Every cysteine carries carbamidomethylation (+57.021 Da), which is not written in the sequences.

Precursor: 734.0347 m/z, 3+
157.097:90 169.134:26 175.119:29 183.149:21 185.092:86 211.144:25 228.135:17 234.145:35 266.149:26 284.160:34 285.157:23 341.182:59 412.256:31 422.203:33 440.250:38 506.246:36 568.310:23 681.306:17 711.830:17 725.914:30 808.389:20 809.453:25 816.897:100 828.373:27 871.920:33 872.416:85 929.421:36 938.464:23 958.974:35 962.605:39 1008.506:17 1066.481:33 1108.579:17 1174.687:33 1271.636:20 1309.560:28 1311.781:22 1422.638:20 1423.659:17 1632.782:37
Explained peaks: 234.145 = y(2) +SK | 422.203 = y(4) +GM | 681.306 = y(6) +CV | 828.373 = y(7) +F | 929.421 = y(8) +T | 1066.481 = y(9) +H | 1309.560 = y(11) +NE | 1422.638 = y(12) +L | 711.830 = y(12)++ | 1632.782 = y(14) +PI | 816.897 = y(14)++ | 958.974 = y(17)++ +GVQ | 1008.506 = y(18)++ +V | 185.092 = b(2) +SP | 284.160 = b(3) +V | 341.182 = b(4) +G | 440.250 = b(5) +V | 568.310 = b(6) +Q | 808.389 = y(14)-NH3++ | 871.920 = y(15)-H2O++ | 872.416 = y(15)-NH3++ | 266.149 = b(3)-H2O | 157.097 = a(2) | 412.256 = a(5) | 183.149 = int(PI-CO) | 211.144 = int(PI) | 228.135 = int(VQ) | 285.157 = int(GVQ)
First choice: SPVGVQPILNEHTFCVGMSK
Certainty: 99%
Mods: only the fixed ones
Calculated monoisotopic mass: 2199.0816 Da
Error: +0.3 ppm
Intensity explained: 77%
Cleavages seen: 13 of 19
From protein: Haptoglobin-related protein (HPR, P00739)
Residues: 268-287
Precursor neutral mass: 2199.082 Da
Order not shown by the fragments: S1-P2, P7-I8, N10-E11, C15-V16, G17-M18, S19-K20

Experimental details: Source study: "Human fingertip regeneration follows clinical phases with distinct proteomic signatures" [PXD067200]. The sample was prepared from Homo sapiens. The protease here was trypsin. Spectra from Q Exactive HF.